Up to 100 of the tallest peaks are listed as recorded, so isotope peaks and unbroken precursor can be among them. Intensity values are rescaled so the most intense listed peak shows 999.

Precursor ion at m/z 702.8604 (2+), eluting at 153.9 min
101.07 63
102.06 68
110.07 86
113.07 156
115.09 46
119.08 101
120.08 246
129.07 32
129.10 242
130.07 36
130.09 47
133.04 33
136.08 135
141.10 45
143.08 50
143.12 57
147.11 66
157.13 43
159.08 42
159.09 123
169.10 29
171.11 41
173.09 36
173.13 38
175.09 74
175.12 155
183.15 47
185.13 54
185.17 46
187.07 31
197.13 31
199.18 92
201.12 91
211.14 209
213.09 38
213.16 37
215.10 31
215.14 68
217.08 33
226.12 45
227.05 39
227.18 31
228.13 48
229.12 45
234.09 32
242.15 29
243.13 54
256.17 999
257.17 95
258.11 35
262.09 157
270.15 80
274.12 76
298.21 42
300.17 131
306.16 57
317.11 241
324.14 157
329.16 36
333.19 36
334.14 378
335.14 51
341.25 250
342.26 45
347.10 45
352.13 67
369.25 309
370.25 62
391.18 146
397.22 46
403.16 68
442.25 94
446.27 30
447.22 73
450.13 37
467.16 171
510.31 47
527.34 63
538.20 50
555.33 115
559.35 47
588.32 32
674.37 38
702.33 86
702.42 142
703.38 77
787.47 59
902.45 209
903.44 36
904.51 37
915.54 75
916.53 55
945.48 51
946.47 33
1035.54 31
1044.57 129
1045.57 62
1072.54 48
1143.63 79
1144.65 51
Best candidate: TC[+57.0215]VEGALDLLASR
Confidence: good, 90%
Modifications: carbamidomethylation on C2 | Precursor mass error: -1.2 ppm | Share of listed intensity explained: 11% | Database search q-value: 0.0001 | Observed mass: 1403.706 Da
Peak annotations: 102.06 imm E, 133.04 imm C(cam), 175.12 y1+, 234.09 a2+, 262.09 b2+, 333.19 y3+, 446.27 y4+, 559.35 y5+, 787.47 y7+, 1044.57 y10+, 1045.57 y10+ iso1, 1072.54 b10+, 1143.63 y11+

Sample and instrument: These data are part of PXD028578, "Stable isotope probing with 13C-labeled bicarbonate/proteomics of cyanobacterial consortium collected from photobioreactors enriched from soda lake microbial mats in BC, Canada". Sample details: organism: cyanobacterial consortium (Candidatus Phormidium alkaliphilum with heterotrophic bacteria); material: cell pellet; treatment: 13C-bicarbonate (2% 13C); setting: stirred photobioreactor, 16:8 h light:dark. Digested with trypsin. Note that the data were acquired on Q Exactive with HCD fragmentation.